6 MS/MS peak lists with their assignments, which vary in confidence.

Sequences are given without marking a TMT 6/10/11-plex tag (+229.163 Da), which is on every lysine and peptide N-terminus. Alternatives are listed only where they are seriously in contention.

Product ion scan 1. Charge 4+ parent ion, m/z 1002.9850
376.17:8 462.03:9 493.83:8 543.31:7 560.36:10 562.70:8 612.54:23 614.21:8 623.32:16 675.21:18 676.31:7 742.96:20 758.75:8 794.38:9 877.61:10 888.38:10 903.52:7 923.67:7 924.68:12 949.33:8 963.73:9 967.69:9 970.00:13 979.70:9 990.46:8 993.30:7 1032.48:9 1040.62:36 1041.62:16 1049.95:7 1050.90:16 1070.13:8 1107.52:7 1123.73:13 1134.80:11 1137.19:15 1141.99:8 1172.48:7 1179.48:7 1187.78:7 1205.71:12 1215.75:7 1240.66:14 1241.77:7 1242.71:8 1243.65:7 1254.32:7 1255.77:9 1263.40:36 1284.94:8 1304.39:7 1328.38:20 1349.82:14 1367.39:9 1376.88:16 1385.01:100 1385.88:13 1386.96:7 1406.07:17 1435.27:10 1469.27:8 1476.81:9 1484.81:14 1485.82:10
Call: FFVSSGSVTVN(+0.98)EDSSVQVLAEEAHNIEDIDANEAR 65%; or FFVSSGSVTVNEDSSVQVLAEEAHN(+0.98)IEDIDANEAR 5%
The fragments leave the site open.
Interpreted peaks for the leading candidate:
376.17 8 ?
462.03 9 ?
493.83 8 ?
543.31 7 y5-NH3
560.36 10 y5
562.70 8 ?
612.54 23 ?
614.21 8 ?
623.32 16 b3
675.21 18 y6
676.31 7 y6 13C
742.96 20 ?
758.75 8 ?
794.38 9 ?
877.61 10 ?
888.38 10 ?
903.52 7 y8
923.67 7 ?
924.68 12 ?
949.33 8 ?
963.73 9 ?
967.69 9 ?
970.00 13 ?
979.70 9 ?
990.46 8 ?
993.30 7 ?
1032.48 9 y9
1040.62 36 b8
1041.62 16 b8 13C
1049.95 7 ?
1050.90 16 b18(2+)
1070.13 8 ?
1107.52 7 ?
1123.73 13 b9-H2O or y32-H2O(3+)
1134.80 11 ?
1137.19 15 ?
1141.99 8 ?
1172.48 7 ?
1179.48 7 ?
1187.78 7 ?
1205.71 12 y22(2+)
1215.75 7 ?
1240.66 14 b10
1241.77 7 b10 13C
1242.71 8 ?
1243.65 7 ?
1254.32 7 y23-H2O(2+)
1255.77 9 ?
1263.40 36 y23(2+)
1284.94 8 ?
1304.39 7 ?
1328.38 20 ?
1349.82 14 ?
1367.39 9 ?
1376.88 16 ?
1385.01 100 y25(2+)
1385.88 13 ?
1386.96 7 ?
1406.07 17 ?
1435.27 10 ?
1469.27 8 ?
1476.81 9 ?
1484.81 14 b12
1485.82 10 b12 13C

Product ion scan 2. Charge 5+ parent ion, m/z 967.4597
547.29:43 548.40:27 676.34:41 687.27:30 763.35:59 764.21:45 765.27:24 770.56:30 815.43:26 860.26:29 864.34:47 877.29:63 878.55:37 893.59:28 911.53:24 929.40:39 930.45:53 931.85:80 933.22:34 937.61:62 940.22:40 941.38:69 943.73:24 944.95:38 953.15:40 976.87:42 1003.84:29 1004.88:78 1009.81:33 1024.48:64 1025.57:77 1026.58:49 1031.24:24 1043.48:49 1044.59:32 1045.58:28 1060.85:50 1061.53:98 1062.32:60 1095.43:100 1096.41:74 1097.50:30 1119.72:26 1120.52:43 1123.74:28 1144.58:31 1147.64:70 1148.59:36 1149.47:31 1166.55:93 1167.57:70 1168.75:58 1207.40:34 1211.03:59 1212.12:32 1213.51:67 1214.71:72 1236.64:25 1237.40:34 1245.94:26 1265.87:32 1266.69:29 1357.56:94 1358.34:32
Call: NINDEDLTS(+79.97)PLKELN(+0.98)GQS(+79.97)PVQLSVDEIVAAM(+15.99)NSEDQER 40%; or NINDEDLTS(+79.97)PLKELNGQS(+79.97)PVQLSVDEIVAAM(+15.99)NSEDQER as its M+1 isotope 30%; or NINDEDLTS(+79.97)PLKELNGQSPVQLS(+79.97)VDEIVAAM(+15.99)NSEDQER as its M+1 isotope 5%
Interpreted peaks for the leading candidate:
547.29 43 y4
548.40 27 ?
676.34 41 y5
687.27 30 ?
763.35 59 y6
764.21 45 ?
765.27 24 ?
770.56 30 ?
815.43 26 b5
860.26 29 y7-NH3
864.34 47 ?
877.29 63 y7
878.55 37 ?
893.59 28 ?
911.53 24 ?
929.40 39 ?
930.45 53 b6
931.85 80 ?
933.22 34 ?
937.61 62 ?
940.22 40 b12(2+)
941.38 69 ?
943.73 24 ?
944.95 38 ?
953.15 40 ?
976.87 42 ?
1003.84 29 ?
1004.88 78 ?
1009.81 33 ?
1024.48 64 y8
1025.57 77 b7-H2O or y18(2+)
1026.58 49 ?
1031.24 24 ?
1043.48 49 b7
1044.59 32 b7 13C
1045.58 28 ?
1060.85 50 ?
1061.53 98 ?
1062.32 60 ?
1095.43 100 y9
1096.41 74 y9 13C
1097.50 30 ?
1119.72 26 ?
1120.52 43 ?
1123.74 28 y20(2+)
1144.58 31 b8
1147.64 70 ?
1148.59 36 ?
1149.47 31 ?
1166.55 93 y10
1167.57 70 y10 13C
1168.75 58 ?
1207.40 34 ?
1211.03 59 ?
1212.12 32 ?
1213.51 67 ?
1214.71 72 ?
1236.64 25 ?
1237.40 34 ?
1245.94 26 b18-H3PO4(2+)
1265.87 32 ?
1266.69 29 ?
1357.56 94 y24(2+)
1358.34 32 ?

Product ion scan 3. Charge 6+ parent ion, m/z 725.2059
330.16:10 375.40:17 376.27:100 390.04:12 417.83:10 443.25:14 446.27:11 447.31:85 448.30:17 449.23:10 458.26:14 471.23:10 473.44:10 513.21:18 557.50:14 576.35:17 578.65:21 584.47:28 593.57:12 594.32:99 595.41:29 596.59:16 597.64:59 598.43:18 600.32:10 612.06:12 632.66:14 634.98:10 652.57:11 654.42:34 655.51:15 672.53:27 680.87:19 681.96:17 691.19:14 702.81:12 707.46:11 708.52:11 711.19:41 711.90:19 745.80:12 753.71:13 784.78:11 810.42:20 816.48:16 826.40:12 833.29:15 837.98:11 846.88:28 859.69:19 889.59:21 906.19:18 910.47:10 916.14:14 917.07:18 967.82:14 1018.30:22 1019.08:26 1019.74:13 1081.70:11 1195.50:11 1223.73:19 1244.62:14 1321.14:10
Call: SQT(+79.97)PEDNLLIKEEPES(+79.97)PNSGTVGAVQLDALFAK as its M+1 isotope 40%; or S(+79.97)QTPEDNLLIKEEPES(+79.97)PNSGTVGAVQLDALFAK as its M+1 isotope 15%; or S(+79.97)QTPEDN(+0.98)LLIKEEPES(+79.97)PNSGTVGAVQLDALFAK 10%; or SQT(+79.97)PEDNLLIKEEPESPNS(+79.97)GTVGAVQLDALFAK as its M+1 isotope 5%
Interpreted peaks for the leading candidate:
330.16 10 ?
375.40 17 ?
376.27 100 y1
390.04 12 ?
417.83 10 ?
443.25 14 ?
446.27 11 ?
447.31 85 y2
448.30 17 y2 13C
449.23 10 ?
458.26 14 ?
471.23 10 ?
473.44 10 ?
513.21 18 ?
557.50 14 ?
576.35 17 y3-H2O
578.65 21 ?
584.47 28 ?
593.57 12 ?
594.32 99 y3
595.41 29 y3 13C
596.59 16 ?
597.64 59 ?
598.43 18 ?
600.32 10 ?
612.06 12 ?
632.66 14 ?
634.98 10 ?
652.57 11 ?
654.42 34 b9(2+)
655.51 15 ?
672.53 27 ?
680.87 19 ?
681.96 17 ?
691.19 14 ?
702.81 12 ?
707.46 11 y4
708.52 11 ?
711.19 41 b10(2+)
711.90 19 ?
745.80 12 ?
753.71 13 ?
784.78 11 ?
810.42 20 ?
816.48 16 ?
826.40 12 ?
833.29 15 ?
837.98 11 ?
846.88 28 ?
859.69 19 ?
889.59 21 b11(2+)
906.19 18 ?
910.47 10 y16(2+)
916.14 14 ?
917.07 18 ?
967.82 14 ?
1018.30 22 ?
1019.08 26 ?
1019.74 13 ?
1081.70 11 ?
1195.50 11 ?
1223.73 19 ?
1244.62 14 ?
1321.14 10 ?

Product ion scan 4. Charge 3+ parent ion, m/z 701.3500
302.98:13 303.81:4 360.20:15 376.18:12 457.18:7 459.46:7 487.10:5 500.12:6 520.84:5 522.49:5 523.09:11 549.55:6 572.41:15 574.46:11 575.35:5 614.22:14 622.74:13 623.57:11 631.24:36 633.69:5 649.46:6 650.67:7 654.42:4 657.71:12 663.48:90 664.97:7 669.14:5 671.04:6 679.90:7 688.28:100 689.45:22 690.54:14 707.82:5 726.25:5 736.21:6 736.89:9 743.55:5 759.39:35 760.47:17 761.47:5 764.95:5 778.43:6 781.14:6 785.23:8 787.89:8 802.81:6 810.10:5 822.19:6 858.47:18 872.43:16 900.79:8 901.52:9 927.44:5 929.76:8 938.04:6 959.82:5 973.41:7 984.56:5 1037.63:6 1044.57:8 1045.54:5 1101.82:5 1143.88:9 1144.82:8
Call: ADAQN(+0.98)GGEAVTVAGGDVGGAR 90%; or ADAQ(+0.98)NGGEAVTVAGGDVGGAR 10%
The fragments leave the site open.
Interpreted peaks for the leading candidate:
302.98 13 y3
303.81 4 ?
360.20 15 y4
376.18 12 ?
457.18 7 ?
459.46 7 ?
487.10 5 ?
500.12 6 ?
520.84 5 ?
522.49 5 ?
523.09 11 ?
549.55 6 ?
572.41 15 b10(2+)
574.46 11 y6
575.35 5 y6 13C
614.22 14 ?
622.74 13 b11(2+)
623.57 11 ?
631.24 36 y7
633.69 5 ?
649.46 6 ?
650.67 7 ?
654.42 4 ?
657.71 12 ?
663.48 90 b12-H2O(2+)
664.97 7 ?
669.14 5 ?
671.04 6 ?
679.90 7 ?
688.28 100 y8
689.45 22 y8 13C
690.54 14 ?
707.82 5 b13(2+)
726.25 5 ?
736.21 6 ?
736.89 9 ?
743.55 5 ?
759.39 35 y9
760.47 17 y9 13C
761.47 5 ?
764.95 5 b15(2+)
778.43 6 ?
781.14 6 ?
785.23 8 ?
787.89 8 ?
802.81 6 ?
810.10 5 ?
822.19 6 ?
858.47 18 y10
872.43 16 ?
900.79 8 b18(2+)
901.52 9 y20(2+)
927.44 5 ?
929.76 8 ?
938.04 6 ?
959.82 5 ?
973.41 7 b8
984.56 5 ?
1037.63 6 ?
1044.57 8 b9
1045.54 5 b9 13C
1101.82 5 ?
1143.88 9 ?
1144.82 8 ?

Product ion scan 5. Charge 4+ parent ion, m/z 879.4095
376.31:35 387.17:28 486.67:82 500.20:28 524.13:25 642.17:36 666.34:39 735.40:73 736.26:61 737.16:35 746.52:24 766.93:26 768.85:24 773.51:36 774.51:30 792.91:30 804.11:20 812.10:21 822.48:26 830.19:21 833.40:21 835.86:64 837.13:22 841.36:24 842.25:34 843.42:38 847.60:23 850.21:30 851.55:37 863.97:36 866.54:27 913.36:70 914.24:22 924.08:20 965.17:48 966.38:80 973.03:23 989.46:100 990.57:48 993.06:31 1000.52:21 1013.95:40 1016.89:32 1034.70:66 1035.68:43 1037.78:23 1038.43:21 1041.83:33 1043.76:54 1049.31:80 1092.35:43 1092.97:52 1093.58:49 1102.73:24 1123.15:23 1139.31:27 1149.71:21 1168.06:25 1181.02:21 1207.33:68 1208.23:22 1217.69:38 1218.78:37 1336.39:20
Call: GLGANMSEIDLSS(+79.97)PLNYGTPSSM(+15.99)GSIRT(+79.97)PR as its M+1 isotope 35%; or GLGANMSEIDLSS(+79.97)PLNYGT(+79.97)PSSM(+15.99)GSIRTPR as its M+1 isotope 10%; or GLGANMSEIDLS(+79.97)SPLNYGTPSSM(+15.99)GSIRT(+79.97)PR as its M+1 isotope 5%; or GLGANMSEIDLSSPLNYGT(+79.97)PSSM(+15.99)GSIRT(+79.97)PR as its M+1 isotope 5%
The fragments leave the site open.
Interpreted peaks for the leading candidate:
376.31 35 ?
387.17 28 ?
486.67 82 ?
500.20 28 ?
524.13 25 ?
642.17 36 ?
666.34 39 ?
735.40 73 ?
736.26 61 ?
737.16 35 ?
746.52 24 ?
766.93 26 ?
768.85 24 ?
773.51 36 b6
774.51 30 ?
792.91 30 ?
804.11 20 ?
812.10 21 ?
822.48 26 ?
830.19 21 ?
833.40 21 ?
835.86 64 ?
837.13 22 ?
841.36 24 ?
842.25 34 ?
843.42 38 ?
847.60 23 ?
850.21 30 ?
851.55 37 ?
863.97 36 ?
866.54 27 y7
913.36 70 ?
914.24 22 ?
924.08 20 ?
965.17 48 ?
966.38 80 ?
973.03 23 ?
989.46 100 b8
990.57 48 b8 13C
993.06 31 ?
1000.52 21 ?
1013.95 40 ?
1016.89 32 ?
1034.70 66 ?
1035.68 43 ?
1037.78 23 ?
1038.43 21 ?
1041.83 33 ?
1043.76 54 ?
1049.31 80 y18(2+)
1092.35 43 y19(2+)
1092.97 52 ?
1093.58 49 ?
1102.73 24 b9
1123.15 23 ?
1139.31 27 ?
1149.71 21 ?
1168.06 25 ?
1181.02 21 ?
1207.33 68 ?
1208.23 22 ?
1217.69 38 b10
1218.78 37 b10 13C
1336.39 20 ?

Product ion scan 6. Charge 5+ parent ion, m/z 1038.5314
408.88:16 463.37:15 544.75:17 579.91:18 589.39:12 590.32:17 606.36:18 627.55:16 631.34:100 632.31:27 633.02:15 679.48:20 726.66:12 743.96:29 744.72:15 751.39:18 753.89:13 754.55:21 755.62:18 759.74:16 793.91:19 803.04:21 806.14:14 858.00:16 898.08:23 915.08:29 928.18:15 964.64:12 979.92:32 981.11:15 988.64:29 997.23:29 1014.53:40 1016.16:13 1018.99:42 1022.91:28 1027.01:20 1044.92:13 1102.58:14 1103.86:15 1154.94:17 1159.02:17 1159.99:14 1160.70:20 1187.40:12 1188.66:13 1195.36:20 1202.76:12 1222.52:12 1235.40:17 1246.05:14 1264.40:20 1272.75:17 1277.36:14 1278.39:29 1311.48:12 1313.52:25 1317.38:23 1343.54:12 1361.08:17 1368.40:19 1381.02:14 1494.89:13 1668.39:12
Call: KNDDFS(+79.97)DEDKPELDLDDLDNEEDEVEVVAVKPASK as its M+1 isotope 70%; or KN(+0.98)DDFS(+79.97)DEDKPELDLDDLDNEEDEVEVVAVKPASK 25%
The 1 Da shift has two readings: isotope or deamidation.
Interpreted peaks for the leading candidate:
408.88 16 b3(2+)
463.37 15 y2
544.75 17 ?
579.91 18 y7(2+)
589.39 12 ?
590.32 17 ?
606.36 18 ?
627.55 16 ?
631.34 100 y4
632.31 27 y4 13C
633.02 15 ?
679.48 20 ?
726.66 12 ?
743.96 29 ?
744.72 15 ?
751.39 18 ?
753.89 13 b9-H3PO4(2+)
754.55 21 ?
755.62 18 ?
759.74 16 ?
793.91 19 ?
803.04 21 b9(2+)
806.14 14 ?
858.00 16 ?
898.08 23 ?
915.08 29 ?
928.18 15 ?
964.64 12 ?
979.92 32 y14(2+)
981.11 15 ?
988.64 29 y5
997.23 29 ?
1014.53 40 ?
1016.16 13 ?
1018.99 42 prec-H3PO4(5+)
1022.91 28 ?
1027.01 20 ?
1044.92 13 ?
1102.58 14 ?
1103.86 15 ?
1154.94 17 ?
1159.02 17 ?
1159.99 14 ?
1160.70 20 ?
1187.40 12 ?
1188.66 13 ?
1195.36 20 ?
1202.76 12 ?
1222.52 12 ?
1235.40 17 ?
1246.05 14 ?
1264.40 20 ?
1272.75 17 y19(2+)
1277.36 14 ?
1278.39 29 ?
1311.48 12 ?
1313.52 25 ?
1317.38 23 ?
1343.54 12 b7-NH3
1361.08 17 ?
1368.40 19 ?
1381.02 14 ?
1494.89 13 ?
1668.39 12 ?

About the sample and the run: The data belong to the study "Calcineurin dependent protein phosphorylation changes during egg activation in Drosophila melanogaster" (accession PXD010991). In terms of species, the sample is from Drosophila melanogaster. The study examines how the calcium-activated phosphatase calcineurin regulates protein phosphorylation and abundance during egg stimulation in Drosophila. Mature oocytes and activated unfertilized eggs from control females and from females with germline calcineurin perturbation (CanB2 knockdown or constitutively active CnA) were compared by TMT10plex-labelled global proteomics and TiO2-enriched phosphoproteomics. Sample conditions: material: mature oocytes and activated unfertilized eggs (mixed in TMT set); extract: global proteome (high-pH reversed-phase fractions combined); mixed conditions: control and calcineurin-perturbed germline, oocyte and activated egg. Protease used: trypsin. Tandem mass spectra were obtained on Orbitrap Fusion. Fragment tolerance: 0.5 m/z.